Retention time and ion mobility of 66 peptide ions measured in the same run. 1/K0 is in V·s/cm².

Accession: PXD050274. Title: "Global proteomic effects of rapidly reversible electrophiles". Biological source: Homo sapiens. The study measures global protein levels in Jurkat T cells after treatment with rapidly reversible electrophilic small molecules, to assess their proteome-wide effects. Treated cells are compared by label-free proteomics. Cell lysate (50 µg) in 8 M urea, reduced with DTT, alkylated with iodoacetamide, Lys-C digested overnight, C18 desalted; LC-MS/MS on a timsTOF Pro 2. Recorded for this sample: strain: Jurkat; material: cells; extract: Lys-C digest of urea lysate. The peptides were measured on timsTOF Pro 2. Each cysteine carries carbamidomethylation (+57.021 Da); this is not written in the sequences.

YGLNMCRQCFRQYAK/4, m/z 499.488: 25.5 min, 1/K0 0.816
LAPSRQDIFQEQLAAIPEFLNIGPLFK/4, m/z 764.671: 55.4 min, 1/K0 0.981
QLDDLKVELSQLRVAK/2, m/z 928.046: 35.1 min, 1/K0 1.157
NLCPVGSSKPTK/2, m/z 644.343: 16.6 min, 1/K0 0.922
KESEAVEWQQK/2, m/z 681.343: 19.0 min, 1/K0 0.933
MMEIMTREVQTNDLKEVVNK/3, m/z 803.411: 31.7 min, 1/K0 1.022
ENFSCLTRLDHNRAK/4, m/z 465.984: 22.7 min, 1/K0 0.711
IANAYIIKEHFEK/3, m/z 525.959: 26.3 min, 1/K0 0.812
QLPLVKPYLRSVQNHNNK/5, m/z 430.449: 25.8 min, 1/K0 0.775
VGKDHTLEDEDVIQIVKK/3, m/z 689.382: 27.2 min, 1/K0 0.967
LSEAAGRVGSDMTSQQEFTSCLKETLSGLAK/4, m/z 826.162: 40.8 min, 1/K0 1.045
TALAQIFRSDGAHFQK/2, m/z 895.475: 30.7 min, 1/K0 1.131
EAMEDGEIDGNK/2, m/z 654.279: 19.5 min, 1/K0 0.921
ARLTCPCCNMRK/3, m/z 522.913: 16.1 min, 1/K0 0.793
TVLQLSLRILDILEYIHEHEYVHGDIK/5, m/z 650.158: 52.2 min, 1/K0 0.893
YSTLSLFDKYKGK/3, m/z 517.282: 29.5 min, 1/K0 0.803
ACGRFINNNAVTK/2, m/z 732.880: 19.4 min, 1/K0 1.019
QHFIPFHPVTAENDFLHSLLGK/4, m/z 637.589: 42.0 min, 1/K0 0.942
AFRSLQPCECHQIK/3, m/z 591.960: 20.6 min, 1/K0 0.881
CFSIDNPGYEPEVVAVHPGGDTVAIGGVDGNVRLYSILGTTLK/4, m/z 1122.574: 45.5 min, 1/K0 1.267
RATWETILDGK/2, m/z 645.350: 32.8 min, 1/K0 0.942
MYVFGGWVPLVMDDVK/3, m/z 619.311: 52.7 min, 1/K0 0.901
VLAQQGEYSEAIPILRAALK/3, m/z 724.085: 41.1 min, 1/K0 1.023
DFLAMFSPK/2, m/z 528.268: 44.3 min, 1/K0 0.865
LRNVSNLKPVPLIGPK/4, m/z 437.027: 28.2 min, 1/K0 0.795
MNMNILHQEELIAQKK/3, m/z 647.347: 30.3 min, 1/K0 0.918
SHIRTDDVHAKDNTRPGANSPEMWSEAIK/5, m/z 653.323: 24.0 min, 1/K0 0.946
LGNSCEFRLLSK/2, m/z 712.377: 29.1 min, 1/K0 1.008
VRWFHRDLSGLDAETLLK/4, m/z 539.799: 34.6 min, 1/K0 0.861
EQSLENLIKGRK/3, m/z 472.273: 25.8 min, 1/K0 0.740
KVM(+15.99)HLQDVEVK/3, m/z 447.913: 33.8 min, 1/K0 0.726
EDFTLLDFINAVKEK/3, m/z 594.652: 49.3 min, 1/K0 0.876
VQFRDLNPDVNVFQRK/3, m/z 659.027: 31.8 min, 1/K0 0.950
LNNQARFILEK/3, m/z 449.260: 26.3 min, 1/K0 0.756
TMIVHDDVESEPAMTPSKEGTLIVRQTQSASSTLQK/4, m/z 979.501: 31.5 min, 1/K0 1.160
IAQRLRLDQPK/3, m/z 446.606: 19.3 min, 1/K0 0.767
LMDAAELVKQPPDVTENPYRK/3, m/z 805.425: 31.3 min, 1/K0 1.055
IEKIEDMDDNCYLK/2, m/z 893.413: 28.3 min, 1/K0 1.085
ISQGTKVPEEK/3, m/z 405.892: 15.1 min, 1/K0 0.738
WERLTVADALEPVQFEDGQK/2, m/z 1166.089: 39.1 min, 1/K0 1.248
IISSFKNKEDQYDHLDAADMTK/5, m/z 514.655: 26.2 min, 1/K0 0.866
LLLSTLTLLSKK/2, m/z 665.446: 39.3 min, 1/K0 1.032
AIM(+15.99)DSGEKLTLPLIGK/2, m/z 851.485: 33.3 min, 1/K0 1.117
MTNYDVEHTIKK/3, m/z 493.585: 20.1 min, 1/K0 0.774
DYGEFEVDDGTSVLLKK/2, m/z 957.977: 35.1 min, 1/K0 1.214
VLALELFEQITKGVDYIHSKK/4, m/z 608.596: 47.5 min, 1/K0 0.847
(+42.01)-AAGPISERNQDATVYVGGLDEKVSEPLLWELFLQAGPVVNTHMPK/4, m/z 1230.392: 53.0 min, 1/K0 1.268
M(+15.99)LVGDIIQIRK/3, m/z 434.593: 30.9 min, 1/K0 0.729
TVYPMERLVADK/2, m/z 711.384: 30.1 min, 1/K0 1.005
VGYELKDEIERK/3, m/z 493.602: 23.2 min, 1/K0 0.767
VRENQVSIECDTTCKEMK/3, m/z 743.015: 20.4 min, 1/K0 0.961
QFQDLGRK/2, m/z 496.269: 17.8 min, 1/K0 0.837
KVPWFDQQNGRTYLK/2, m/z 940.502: 28.8 min, 1/K0 1.124
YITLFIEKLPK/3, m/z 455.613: 38.5 min, 1/K0 0.817
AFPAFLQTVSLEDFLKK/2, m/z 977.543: 49.2 min, 1/K0 1.248
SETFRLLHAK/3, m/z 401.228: 22.7 min, 1/K0 0.707
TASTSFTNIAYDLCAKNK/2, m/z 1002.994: 33.6 min, 1/K0 1.226
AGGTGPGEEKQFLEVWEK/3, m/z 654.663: 34.4 min, 1/K0 0.890
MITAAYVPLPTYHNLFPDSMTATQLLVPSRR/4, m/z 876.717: 46.0 min, 1/K0 1.068
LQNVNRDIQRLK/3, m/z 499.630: 20.6 min, 1/K0 0.797
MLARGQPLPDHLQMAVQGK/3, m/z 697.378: 28.2 min, 1/K0 0.924
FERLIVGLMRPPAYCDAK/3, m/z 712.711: 34.7 min, 1/K0 0.977
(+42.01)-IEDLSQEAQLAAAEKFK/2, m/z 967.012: 40.5 min, 1/K0 1.185
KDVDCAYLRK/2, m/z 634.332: 17.1 min, 1/K0 0.922
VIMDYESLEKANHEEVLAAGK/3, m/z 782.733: 31.3 min, 1/K0 1.023
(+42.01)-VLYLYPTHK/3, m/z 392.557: 26.8 min, 1/K0 0.711